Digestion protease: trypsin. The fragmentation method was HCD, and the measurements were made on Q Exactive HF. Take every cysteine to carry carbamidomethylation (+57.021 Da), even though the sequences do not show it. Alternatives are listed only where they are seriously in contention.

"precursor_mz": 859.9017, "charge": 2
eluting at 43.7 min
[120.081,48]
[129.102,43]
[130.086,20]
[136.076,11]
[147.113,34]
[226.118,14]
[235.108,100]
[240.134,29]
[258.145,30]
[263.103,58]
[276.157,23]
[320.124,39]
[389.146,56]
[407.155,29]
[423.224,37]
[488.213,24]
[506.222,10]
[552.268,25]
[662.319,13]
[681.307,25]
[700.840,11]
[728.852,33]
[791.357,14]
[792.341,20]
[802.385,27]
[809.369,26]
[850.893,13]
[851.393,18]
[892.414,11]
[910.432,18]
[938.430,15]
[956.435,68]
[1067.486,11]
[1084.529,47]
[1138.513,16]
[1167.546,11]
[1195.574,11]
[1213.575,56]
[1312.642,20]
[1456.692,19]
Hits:
- DFGSVEKFQEEFEK (prob. 99%)
PTMs: none
Calculated mass: 1717.7835 Da
Precursor mass error: +3.1 ppm
Intensity explained: 89%
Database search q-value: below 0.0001
Residues whose order the peaks leave open: none
Annotation: 120.081 immonium F | 129.102 y1-H2O | 130.086 y1-NH3 | 147.113 y1 | 235.108 a2 | 258.145 y2-H2O | 263.103 b2 | 276.157 y2 | 320.124 b3 | 389.146 b4-H2O | 407.155 b4 | 423.224 y3 | 488.213 b5-H2O | 506.222 b5 | 552.268 y4 | 681.307 y5 | 728.852 y12++ | 791.357 y6-H2O | 792.341 y6-NH3 | 802.385 y13++ | 809.369 y6 | 850.893 p-H2O++ | 851.393 p-NH3++ | 892.414 b8-H2O | 910.432 b8 | 938.430 y7-H2O | 956.435 y7 | 1084.529 y8 | 1213.575 y9 | 1312.642 y10 | 1456.692 y12